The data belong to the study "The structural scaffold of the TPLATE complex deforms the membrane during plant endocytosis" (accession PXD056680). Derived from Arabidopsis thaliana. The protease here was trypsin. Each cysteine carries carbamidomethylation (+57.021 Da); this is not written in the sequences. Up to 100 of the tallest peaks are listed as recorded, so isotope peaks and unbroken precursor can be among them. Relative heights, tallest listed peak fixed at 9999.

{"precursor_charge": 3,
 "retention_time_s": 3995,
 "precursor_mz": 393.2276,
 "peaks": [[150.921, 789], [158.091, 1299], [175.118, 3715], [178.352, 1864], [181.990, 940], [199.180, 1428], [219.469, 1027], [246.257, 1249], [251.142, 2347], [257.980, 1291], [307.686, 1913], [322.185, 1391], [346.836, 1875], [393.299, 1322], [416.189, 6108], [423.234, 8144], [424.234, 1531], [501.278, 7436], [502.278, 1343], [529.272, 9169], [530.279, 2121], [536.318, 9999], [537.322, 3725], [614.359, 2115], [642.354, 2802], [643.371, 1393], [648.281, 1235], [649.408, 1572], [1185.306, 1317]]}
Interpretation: GRDSIILTFR
Estimated probability: 99%
PTMs: none; Chemical formula: C52H88N16O15; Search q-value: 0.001; Neutral mass: 1176.661 Da; Order not fixed by the main ion series: G1-S4
Peak annotations:
mz,ion
536.32,y4
529.27,b5
423.23,y3
501.28,a5
416.19,b4
537.32,y4 M+1
175.12,y1
642.35,b6
530.28,b5 M+1
614.36,a6
649.41,y5
424.23,y3 M+1
322.19,y2
502.28,a5 M+1
158.09,y1-17